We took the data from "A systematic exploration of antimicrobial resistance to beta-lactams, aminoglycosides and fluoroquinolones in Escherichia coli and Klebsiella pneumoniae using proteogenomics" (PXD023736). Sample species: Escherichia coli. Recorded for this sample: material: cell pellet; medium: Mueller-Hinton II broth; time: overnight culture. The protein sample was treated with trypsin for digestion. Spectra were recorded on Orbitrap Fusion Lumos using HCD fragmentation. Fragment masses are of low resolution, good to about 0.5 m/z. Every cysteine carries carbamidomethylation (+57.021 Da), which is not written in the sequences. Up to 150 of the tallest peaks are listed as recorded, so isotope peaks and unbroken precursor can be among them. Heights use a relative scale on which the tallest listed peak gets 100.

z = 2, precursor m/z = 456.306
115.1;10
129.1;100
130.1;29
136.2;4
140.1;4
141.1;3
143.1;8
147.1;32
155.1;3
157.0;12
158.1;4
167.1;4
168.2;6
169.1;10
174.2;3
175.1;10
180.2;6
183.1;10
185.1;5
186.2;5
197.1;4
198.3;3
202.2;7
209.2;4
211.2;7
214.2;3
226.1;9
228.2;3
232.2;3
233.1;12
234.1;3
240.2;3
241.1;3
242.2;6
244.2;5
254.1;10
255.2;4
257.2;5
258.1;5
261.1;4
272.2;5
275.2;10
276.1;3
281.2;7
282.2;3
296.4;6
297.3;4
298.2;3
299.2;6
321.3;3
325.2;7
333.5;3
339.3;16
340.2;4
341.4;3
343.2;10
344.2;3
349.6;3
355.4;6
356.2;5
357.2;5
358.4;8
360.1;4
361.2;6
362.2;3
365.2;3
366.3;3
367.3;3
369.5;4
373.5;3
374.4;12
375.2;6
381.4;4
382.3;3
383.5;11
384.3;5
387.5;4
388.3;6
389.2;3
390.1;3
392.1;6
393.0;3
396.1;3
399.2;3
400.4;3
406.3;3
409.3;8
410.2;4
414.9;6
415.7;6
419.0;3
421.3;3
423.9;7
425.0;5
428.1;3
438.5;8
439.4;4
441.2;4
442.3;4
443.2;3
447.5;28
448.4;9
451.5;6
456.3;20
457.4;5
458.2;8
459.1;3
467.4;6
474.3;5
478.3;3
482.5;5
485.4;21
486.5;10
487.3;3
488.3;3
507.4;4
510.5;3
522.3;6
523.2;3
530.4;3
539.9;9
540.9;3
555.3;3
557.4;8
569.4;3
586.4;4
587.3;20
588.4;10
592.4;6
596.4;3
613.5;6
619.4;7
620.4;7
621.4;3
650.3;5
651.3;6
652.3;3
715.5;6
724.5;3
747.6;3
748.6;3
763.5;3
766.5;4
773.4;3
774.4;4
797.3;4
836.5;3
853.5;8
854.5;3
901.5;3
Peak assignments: 147.1 y1, 275.2 y2, 388.3 y3, 485.4 y4, 299.2 b3, 129.1 y1-H2O, 169.1 b2-NH3, 281.2 b3-H2O, 409.3 b4-H2O, 447.5 prec-H2O^2
Rank 1: QGIKPLKK
Estimated probability: 99%
Modified residues: none
Chemical formula: C42H78N12O10
Explained intensity: 23%
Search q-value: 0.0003
Taxon: Escherichia coli
Neutral mass: 910.597 Da
Residues whose order the peaks leave open: Q1-I3